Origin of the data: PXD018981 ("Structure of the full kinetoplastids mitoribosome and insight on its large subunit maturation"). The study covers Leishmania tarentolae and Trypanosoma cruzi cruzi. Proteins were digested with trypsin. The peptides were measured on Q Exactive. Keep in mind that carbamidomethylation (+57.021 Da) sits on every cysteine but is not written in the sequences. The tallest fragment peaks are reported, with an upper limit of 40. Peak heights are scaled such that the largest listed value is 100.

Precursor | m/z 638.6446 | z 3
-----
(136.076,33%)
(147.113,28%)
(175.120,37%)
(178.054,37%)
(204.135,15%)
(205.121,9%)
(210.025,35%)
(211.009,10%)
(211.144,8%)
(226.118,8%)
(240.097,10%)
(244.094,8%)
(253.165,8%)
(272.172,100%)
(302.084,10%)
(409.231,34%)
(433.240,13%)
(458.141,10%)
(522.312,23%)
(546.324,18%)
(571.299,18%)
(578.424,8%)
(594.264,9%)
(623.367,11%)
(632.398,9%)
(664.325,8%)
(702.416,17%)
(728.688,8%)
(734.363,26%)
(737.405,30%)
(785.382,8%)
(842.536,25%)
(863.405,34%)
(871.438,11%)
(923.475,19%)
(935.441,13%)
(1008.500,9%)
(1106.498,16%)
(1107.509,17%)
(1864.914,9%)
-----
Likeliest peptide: LRDWYEQDANTLHPR
Confidence: near certain, 99%
Precursor error: -3.2 ppm
Bond coverage: 11 of 14
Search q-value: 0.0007
Source protein: Uncharacterized protein (LtaPh_0305800, A0A640K7D3)
Residues: 212-226
Species: Leishmania tarentolae
Precursor neutral mass: 1912.912 Da
Stretches of unproven order: L1-W4
Ions assigned: [(175.120, "y1 +R"), (272.172, "y2 +P"), (409.231, "y3 +H"), (205.121, "y3++"), (522.312, "y4 +L"), (623.367, "y5 +T"), (737.405, "y6 +N"), (923.475, "y8 +DA"), (571.299, "b4"), (734.363, "b5 +Y"), (863.405, "b6 +E"), (1106.498, "b8 +QD"), (253.165, "b2-NH3"), (244.094, "int. QD"), (136.076, "imm(Y)"), (1107.509, "b8 iso1")]